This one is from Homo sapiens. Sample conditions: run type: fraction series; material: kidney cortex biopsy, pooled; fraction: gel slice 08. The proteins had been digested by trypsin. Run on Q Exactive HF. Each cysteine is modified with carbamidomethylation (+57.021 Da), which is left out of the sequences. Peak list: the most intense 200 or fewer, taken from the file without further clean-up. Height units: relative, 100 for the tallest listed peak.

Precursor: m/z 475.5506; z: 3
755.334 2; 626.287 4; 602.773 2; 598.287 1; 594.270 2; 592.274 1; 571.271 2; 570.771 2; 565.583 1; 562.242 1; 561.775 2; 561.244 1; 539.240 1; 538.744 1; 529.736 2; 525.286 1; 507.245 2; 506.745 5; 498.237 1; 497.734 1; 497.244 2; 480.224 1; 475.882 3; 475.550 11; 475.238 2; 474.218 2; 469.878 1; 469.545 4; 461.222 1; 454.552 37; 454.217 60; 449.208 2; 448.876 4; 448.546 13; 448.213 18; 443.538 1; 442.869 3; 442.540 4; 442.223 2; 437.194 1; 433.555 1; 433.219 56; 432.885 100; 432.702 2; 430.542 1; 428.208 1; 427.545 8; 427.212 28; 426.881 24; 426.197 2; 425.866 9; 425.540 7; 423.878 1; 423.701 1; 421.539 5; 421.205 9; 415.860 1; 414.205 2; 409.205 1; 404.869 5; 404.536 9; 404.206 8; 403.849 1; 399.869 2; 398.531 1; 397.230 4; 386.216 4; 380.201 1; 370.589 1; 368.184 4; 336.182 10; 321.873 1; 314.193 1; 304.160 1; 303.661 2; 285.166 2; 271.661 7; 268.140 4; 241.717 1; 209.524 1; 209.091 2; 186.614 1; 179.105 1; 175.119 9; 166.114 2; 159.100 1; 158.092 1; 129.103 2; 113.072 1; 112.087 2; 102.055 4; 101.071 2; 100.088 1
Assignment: QREM(ox)EEQM(ox)RR - 0.90
Precursor error: +0.2 ppm | Matched intensity: 33% | Backbone bonds with an ion: 7 of 9 | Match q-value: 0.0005 | From protein: Splicing factor, proline- and glutamine-rich (SFPQ, P23246) | Residues: 582-591 | Measured neutral mass: 1423.630 Da | Order not fixed by the main ion series: Q1-R2, Q7-M8
Assigned peaks:
a1: 101.071
imm E: 102.055
imm R-17: 112.087
y1-17: 158.092
y2^2+: 166.114
y1: 175.119
b2-17: 268.140
y4-64^2+: 271.661
b2: 285.166
y4^2+: 303.661
y4^2+ 13C: 304.160
y2-17: 314.193
y5-64^2+: 336.182
y5^2+: 368.184
a3: 386.216
b3: 414.205
y6-18^2+: 423.701
y6^2+: 432.702
parent-64^3+: 454.217
parent-64^3+ 13C: 454.552
y3-17: 461.222
parent-18^3+: 469.545
parent-18^3+ 13C: 469.878
parent^3+: 475.550
parent^3+ 13C: 475.882
b4-64: 497.244
b4: 561.244
b5-64: 626.287
b6-64: 755.334